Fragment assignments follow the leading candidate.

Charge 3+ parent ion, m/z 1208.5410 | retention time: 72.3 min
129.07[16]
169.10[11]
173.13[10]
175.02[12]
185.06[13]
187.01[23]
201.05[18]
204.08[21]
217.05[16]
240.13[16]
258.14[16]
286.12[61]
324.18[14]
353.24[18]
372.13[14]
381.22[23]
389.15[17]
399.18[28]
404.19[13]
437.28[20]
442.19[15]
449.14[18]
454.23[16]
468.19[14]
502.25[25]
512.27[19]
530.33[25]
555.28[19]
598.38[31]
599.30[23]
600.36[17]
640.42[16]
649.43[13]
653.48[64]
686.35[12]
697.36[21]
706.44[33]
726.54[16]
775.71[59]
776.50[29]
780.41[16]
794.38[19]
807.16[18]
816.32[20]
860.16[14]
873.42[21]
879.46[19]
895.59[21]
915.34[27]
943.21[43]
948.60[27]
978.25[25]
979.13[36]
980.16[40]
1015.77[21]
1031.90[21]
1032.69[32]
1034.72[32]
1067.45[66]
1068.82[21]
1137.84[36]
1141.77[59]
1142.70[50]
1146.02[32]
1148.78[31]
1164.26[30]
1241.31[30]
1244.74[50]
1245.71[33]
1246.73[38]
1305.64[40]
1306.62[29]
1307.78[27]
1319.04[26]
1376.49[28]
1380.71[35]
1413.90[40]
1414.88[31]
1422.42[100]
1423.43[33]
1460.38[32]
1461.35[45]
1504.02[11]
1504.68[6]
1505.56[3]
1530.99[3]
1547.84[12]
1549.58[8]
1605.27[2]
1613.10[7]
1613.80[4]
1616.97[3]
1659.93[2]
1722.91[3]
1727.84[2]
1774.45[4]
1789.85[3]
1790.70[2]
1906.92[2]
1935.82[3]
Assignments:
ion	m/z
y2	204.08
y4	449.14
y6	649.43
y8	879.46
y19++	1032.69
y27++	1460.38
y28++	1504.02
y29++	1547.84
y30++	1613.10
b2	187.01
b3	286.12
b4	399.18
b5	530.33
y1-H2O	129.07
b2-H2O	169.10
b4-H2O	381.22
b5-H2O	512.27
b7-H2O	686.35
a3	258.14
a5	502.25
What it could be:
1. EGVLMSSPEEGGEEERDLEPFPN(+0.98)GSATESLNMGK [15%]
2. EGVLMSSPEEGGEEERDLEPFPNGSATESLNMGK picked at isotope +1 [10%]
3. EGVLMSSPEEGGEEER(+0.98)DLEPFPNGSATESLNMGK [5%]
4. other [70%]
Measured neutral mass: 3622.601 Da

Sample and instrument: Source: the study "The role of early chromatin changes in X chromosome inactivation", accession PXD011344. The sample derives from Mus musculus. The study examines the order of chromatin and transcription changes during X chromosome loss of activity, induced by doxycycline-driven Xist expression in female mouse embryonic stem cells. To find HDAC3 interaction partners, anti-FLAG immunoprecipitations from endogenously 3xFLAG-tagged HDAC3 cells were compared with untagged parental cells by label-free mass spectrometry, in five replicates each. Protein cleavage by trypsin. Precursors were fragmented using HCD; instrument: Orbitrap Fusion. Low-resolution MS/MS; allow 0.5 m/z on fragment masses.